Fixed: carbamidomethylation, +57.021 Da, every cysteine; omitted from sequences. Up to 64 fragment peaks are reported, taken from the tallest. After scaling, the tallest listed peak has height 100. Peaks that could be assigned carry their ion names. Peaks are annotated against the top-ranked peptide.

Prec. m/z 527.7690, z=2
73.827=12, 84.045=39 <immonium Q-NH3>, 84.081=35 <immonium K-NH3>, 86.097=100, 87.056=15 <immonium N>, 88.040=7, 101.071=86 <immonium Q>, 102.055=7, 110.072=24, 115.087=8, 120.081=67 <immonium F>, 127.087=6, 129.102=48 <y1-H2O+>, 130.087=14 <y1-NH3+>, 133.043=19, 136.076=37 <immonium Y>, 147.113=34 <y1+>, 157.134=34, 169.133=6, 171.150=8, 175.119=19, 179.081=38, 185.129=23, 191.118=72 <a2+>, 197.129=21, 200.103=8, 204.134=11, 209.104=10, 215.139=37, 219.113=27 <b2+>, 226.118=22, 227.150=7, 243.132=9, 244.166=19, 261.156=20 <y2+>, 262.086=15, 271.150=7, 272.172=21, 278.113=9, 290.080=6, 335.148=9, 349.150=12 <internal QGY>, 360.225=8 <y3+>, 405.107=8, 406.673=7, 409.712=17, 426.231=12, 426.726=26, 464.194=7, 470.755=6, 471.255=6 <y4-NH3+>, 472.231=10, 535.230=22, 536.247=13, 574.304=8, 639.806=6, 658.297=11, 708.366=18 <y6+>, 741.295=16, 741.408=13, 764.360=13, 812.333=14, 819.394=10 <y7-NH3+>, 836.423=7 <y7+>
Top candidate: AFQGYQVNK
Confidence: 99%
Mass error: -0.8 ppm
Explained intensity: 43%
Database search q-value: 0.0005
From protein: ornithine carbamoyltransferase (NEMVEDRAFT_v1g182282, A7RV06)
Measured neutral mass: 1053.523 Da

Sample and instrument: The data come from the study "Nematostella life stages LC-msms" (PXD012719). The sample derives from Nematostella vectensis. Proteins were cut into peptides with trypsin. Measured on Q Exactive (HCD).